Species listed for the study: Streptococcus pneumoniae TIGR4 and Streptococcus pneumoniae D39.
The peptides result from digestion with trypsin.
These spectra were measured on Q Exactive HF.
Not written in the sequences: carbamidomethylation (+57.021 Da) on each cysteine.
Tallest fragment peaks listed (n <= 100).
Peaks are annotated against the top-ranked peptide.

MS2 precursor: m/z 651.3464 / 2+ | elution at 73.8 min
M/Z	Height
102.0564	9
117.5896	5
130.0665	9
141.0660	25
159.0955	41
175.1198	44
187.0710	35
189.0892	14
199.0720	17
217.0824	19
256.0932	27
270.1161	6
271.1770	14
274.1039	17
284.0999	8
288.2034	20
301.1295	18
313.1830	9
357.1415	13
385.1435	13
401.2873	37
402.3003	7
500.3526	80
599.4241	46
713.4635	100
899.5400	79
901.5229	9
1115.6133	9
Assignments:
y1 +R	175.1198
y2 +L	288.2034
y3 +L	401.2873
y4 +V	500.3526
y5 +V	599.4241
y6 +N	713.4635
y7 +W	899.5400
y9 +SE	1115.6133
b2 +AD	187.0710
b3 +S	274.1039
y2-NH3	271.1770
b3-H2O	256.0932
int SE-H2O	199.0720
int SE	217.0824
int WN	301.1295
immonium E	102.0564
Shortlist:
1. ADSEWNVVLLR - very strong, 99%
PTMs: none
Chemical formula: C58H92N16O18
Matched intensity: 78%
Backbone bonds with an ion: 9 of 10
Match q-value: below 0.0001
Observed mass: 1300.678 Da
Order not fixed by the main ion series: A1-D2